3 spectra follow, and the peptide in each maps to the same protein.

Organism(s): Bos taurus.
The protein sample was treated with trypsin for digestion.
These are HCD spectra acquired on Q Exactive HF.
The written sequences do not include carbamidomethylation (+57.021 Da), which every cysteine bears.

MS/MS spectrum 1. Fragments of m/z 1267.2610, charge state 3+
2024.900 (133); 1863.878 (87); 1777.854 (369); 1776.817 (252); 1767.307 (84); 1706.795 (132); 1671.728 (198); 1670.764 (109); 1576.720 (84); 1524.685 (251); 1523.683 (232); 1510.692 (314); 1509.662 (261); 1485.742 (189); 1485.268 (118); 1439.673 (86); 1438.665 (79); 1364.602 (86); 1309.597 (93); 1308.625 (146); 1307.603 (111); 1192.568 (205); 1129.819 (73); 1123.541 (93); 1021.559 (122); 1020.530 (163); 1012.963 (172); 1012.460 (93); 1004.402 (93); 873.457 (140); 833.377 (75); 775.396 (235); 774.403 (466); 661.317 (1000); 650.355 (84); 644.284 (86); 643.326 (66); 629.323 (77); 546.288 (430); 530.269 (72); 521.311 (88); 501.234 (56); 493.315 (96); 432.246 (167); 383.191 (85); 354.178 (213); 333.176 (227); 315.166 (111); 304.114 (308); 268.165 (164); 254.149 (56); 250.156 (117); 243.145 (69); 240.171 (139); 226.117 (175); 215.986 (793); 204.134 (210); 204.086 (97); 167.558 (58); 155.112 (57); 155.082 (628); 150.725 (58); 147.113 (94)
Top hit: GPLPGVEFVLEHDGEEAPQQFSEDGDFVIN(+0.98)NVEGK [fairly confident, 90%]; GPLPGVEFVLEHDGEEAPQQFSEDGDFVINN(+0.98)VEGK [doubtful, 10%]
The peaks do not settle the modification site.
Fragment ions for the leading candidate:
2024.900 (133) (none); 1863.878 (87) (none); 1777.854 (369) (none); 1776.817 (252) (b17+); 1767.307 (84) (none); 1706.795 (132) (none); 1671.728 (198) (none); 1670.764 (109) (y15+); 1576.720 (84) (none); 1524.685 (251) (y14+ isotope); 1523.683 (232) (y14+); 1510.692 (314) (none); 1509.662 (261) (none); 1485.742 (189) (none); 1485.268 (118) (none); 1439.673 (86) (none); 1438.665 (79) (none); 1364.602 (86) (none); 1309.597 (93) (none); 1308.625 (146) (none); 1307.603 (111) (y12+); 1192.568 (205) (y11+); 1129.819 (73) (none); 1123.541 (93) (none); 1021.559 (122) (none); 1020.530 (163) (y9+); 1012.963 (172) (y18++ isotope); 1012.460 (93) (y18++); 1004.402 (93) (none); 873.457 (140) (y8+); 833.377 (75) (none); 775.396 (235) (none); 774.403 (466) (y7+); 661.317 (1000) (y6+); 650.355 (84) (b7+); 644.284 (86) (y6-NH3+); 643.326 (66) (none); 629.323 (77) (b12-H2O++); 546.288 (430) (y5+); 530.269 (72) (none); 521.311 (88) (b6+); 501.234 (56) (none); 493.315 (96) (a6+); 432.246 (167) (y4+); 383.191 (85) (int PGVE); 354.178 (213) (int PQQ); 333.176 (227) (y3+); 315.166 (111) (y3-H2O+); 304.114 (308) (none); 268.165 (164) (b3+); 254.149 (56) (int PGV); 250.156 (117) (b3-H2O+); 243.145 (69) (none); 240.171 (139) (a3+); 226.117 (175) (int PQ); 215.986 (793) (none); 204.134 (210) (y2+); 204.086 (97) (none); 167.558 (58) (none); 155.112 (57) (none); 155.082 (628) (b2+); 150.725 (58) (none); 147.113 (94) (y1+)

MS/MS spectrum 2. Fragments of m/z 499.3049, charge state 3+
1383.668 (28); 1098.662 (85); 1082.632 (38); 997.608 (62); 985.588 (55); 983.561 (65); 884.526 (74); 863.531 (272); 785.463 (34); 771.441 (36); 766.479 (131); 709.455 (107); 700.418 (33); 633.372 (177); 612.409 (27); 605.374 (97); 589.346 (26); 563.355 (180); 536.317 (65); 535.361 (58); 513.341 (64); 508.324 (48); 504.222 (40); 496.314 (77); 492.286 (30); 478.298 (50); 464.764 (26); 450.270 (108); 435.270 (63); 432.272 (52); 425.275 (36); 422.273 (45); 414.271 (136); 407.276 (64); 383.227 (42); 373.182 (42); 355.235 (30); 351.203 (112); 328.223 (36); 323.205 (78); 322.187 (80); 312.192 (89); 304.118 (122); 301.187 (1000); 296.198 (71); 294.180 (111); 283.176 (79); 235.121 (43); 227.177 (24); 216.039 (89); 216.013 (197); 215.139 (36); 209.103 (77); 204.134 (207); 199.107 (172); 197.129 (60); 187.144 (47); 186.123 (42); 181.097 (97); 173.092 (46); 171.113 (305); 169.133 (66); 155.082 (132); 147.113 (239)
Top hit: PTLLAHPGPVVLPGK [confident, 99%]
Fragment ions:
1383.668 (28) (none); 1098.662 (85) (none); 1082.632 (38) (b11+); 997.608 (62) (none); 985.588 (55) (none); 983.561 (65) (b10+); 884.526 (74) (none); 863.531 (272) (y9+); 785.463 (34) (none); 771.441 (36) (none); 766.479 (131) (y8+); 709.455 (107) (y7+); 700.418 (33) (none); 633.372 (177) (b6+); 612.409 (27) (y6+); 605.374 (97) (a6+); 589.346 (26) (none); 563.355 (180) (int PGPVVL); 536.317 (65) (y11++); 535.361 (58) (none); 513.341 (64) (y5+); 508.324 (48) (none); 504.222 (40) (none); 496.314 (77) (b5+); 492.286 (30) (b10++); 478.298 (50) (b5-H2O+); 464.764 (26) (none); 450.270 (108) (int PGPVV); 435.270 (63) (int LLAH); 432.272 (52) (y9++); 425.275 (36) (b4+); 422.273 (45) (none); 414.271 (136) (y4+); 407.276 (64) (none); 383.227 (42) (none); 373.182 (42) (none); 355.235 (30) (y7++); 351.203 (112) (int PGPV); 328.223 (36) (int TLL); 323.205 (78) (none); 322.187 (80) (int LAH); 312.192 (89) (b3+); 304.118 (122) (none); 301.187 (1000) (y3+); 296.198 (71) (int PVV); 294.180 (111) (b3-H2O+); 283.176 (79) (y3-H2O+); 235.121 (43) (int HP); 227.177 (24) (int LL); 216.039 (89) (none); 216.013 (197) (none); 215.139 (36) (int TL); 209.103 (77) (int AH); 204.134 (207) (y2+); 199.107 (172) (b2+); 197.129 (60) (int PV); 187.144 (47) (int TL-CO); 186.123 (42) (y2-H2O+); 181.097 (97) (b2-H2O+); 173.092 (46) (none); 171.113 (305) (a2+); 169.133 (66) (int PV-CO); 155.082 (132) (int PG); 147.113 (239) (y1+)

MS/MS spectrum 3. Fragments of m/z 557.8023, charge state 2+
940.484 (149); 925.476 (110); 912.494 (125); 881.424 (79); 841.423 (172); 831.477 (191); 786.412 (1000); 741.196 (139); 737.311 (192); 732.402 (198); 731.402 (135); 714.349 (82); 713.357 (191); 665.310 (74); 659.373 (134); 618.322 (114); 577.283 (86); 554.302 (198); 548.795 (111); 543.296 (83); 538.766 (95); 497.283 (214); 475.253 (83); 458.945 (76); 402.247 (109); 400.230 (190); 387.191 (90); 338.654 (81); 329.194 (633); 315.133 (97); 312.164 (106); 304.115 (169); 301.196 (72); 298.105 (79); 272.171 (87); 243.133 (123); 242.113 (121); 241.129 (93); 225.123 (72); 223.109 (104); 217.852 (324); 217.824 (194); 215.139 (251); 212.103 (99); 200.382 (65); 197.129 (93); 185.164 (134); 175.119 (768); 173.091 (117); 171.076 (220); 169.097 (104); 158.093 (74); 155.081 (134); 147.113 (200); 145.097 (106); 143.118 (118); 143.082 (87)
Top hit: ATRPASEQVR [confident, 99%]
Fragment ions:
940.484 (149) (b9+); 925.476 (110) (y8-NH3+); 912.494 (125) (a9+); 881.424 (79) (none); 841.423 (172) (b8+); 831.477 (191) (none); 786.412 (1000) (y7+); 741.196 (139) (none); 737.311 (192) (none); 732.402 (198) (none); 731.402 (135) (none); 714.349 (82) (none); 713.357 (191) (b7+); 665.310 (74) (none); 659.373 (134) (none); 618.322 (114) (y5+); 577.283 (86) (none); 554.302 (198) (none); 548.795 (111) (precursor-H2O++); 543.296 (83) (none); 538.766 (95) (none); 497.283 (214) (b5+); 475.253 (83) (none); 458.945 (76) (none); 402.247 (109) (y3+); 400.230 (190) (none); 387.191 (90) (none); 338.654 (81) (none); 329.194 (633) (b3+); 315.133 (97) (none); 312.164 (106) (b3-NH3+); 304.115 (169) (none); 301.196 (72) (a3+); 298.105 (79) (none); 272.171 (87) (none); 243.133 (123) (none); 242.113 (121) (none); 241.129 (93) (none); 225.123 (72) (none); 223.109 (104) (none); 217.852 (324) (none); 217.824 (194) (none); 215.139 (251) (none); 212.103 (99) (none); 200.382 (65) (none); 197.129 (93) (none); 185.164 (134) (none); 175.119 (768) (y1+); 173.091 (117) (b2+); 171.076 (220) (none); 169.097 (104) (int PA); 158.093 (74) (y1-NH3+); 155.081 (134) (b2-H2O+); 147.113 (200) (none); 145.097 (106) (a2+); 143.118 (118) (none); 143.082 (87) (none)

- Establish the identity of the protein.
  Immunoglobulin superfamily member 1 (IGSF1, A0AAA9SNC4).

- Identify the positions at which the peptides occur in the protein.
  ATRPASEQVR (675-684), PTLLAHPGPVVLPGK (917-931), GPLPGVEFVLEHDGEEAPQQFSEDGDFVINNVEGK (1227-1261).

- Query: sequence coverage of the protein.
  Covered residues: 60/1378 (4%).